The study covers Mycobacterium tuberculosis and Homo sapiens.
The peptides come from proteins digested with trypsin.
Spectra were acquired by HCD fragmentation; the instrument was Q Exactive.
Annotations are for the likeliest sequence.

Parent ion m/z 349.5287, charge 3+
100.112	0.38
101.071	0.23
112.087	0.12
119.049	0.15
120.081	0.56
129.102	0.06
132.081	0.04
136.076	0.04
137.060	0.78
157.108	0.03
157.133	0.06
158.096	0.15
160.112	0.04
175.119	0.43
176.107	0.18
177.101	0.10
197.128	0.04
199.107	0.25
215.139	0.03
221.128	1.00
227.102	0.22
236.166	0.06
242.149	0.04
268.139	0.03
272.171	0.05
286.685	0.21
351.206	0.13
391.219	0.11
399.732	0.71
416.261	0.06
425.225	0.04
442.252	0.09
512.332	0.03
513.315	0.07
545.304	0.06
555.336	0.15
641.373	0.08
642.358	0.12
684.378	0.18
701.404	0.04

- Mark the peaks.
  175.119: y1 +R, 286.685: y4^2 +IQR, 701.404: y5 +E, 351.206: y5^2, 399.732: y6^2 +P, 157.108: y1-18, 442.252: y3-17, 555.336: y4-17, 684.378: y5-17, 391.219: y6-17^2, 221.128: a2, 199.107: PE-28 internal, 227.102: PE internal, 242.149: IQ internal, 101.071: imm Q, 112.087: imm R-17, 120.081: imm F

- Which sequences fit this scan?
  TFPEIQRR
Match confidence: confident

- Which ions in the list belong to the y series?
  y1, y4, y5 and y6.

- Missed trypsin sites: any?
  The missed-cleavage count is 1, with no cut after R7.